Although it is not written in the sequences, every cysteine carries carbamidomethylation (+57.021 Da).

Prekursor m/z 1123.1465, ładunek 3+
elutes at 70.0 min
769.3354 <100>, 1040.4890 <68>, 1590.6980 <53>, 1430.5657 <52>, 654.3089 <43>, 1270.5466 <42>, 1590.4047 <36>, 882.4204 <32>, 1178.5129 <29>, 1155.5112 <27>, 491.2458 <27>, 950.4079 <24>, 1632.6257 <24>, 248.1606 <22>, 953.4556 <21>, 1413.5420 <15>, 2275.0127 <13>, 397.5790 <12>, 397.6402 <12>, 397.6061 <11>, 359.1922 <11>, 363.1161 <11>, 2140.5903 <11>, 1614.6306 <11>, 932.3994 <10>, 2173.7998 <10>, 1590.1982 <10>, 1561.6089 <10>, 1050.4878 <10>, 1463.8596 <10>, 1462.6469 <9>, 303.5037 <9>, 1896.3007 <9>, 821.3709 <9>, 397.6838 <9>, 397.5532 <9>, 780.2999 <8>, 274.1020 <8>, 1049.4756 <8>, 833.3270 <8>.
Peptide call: VESGEYDGLVEVANICAMCN[Deamidated]DSAIDYNETK, very high, 99%
PTMs: deamidation on N20
Formula: C139H215N35O56S3
Calculated monoisotopic mass: 3366.4214 Da
Backbone bonds with an ion: 17 of 29
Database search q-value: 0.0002
Identified fragments:
248.1606	y2
274.1020	int ESG
359.1922	y3-H2O
363.1161	int CAM
491.2458	y4
654.3089	y5
769.3354	y6
780.2999	b7
882.4204	y7
932.3994	b9-H2O
950.4079	b9
953.4556	y8
1040.4890	y9
1049.4756	b10
1155.5112	y10
1178.5129	b11
1270.5466	y11
1413.5420	y12-NH3
1430.5657	y12
1462.6469	b14
1561.6089	y13
1614.6306	y14-H2O
1632.6257	y14

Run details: Sample species: Schistosoma mansoni. Experimental condition: material: esophageal fragment; time: adult, 45 days after mouse infection. Digestion of the proteins employed trypsin.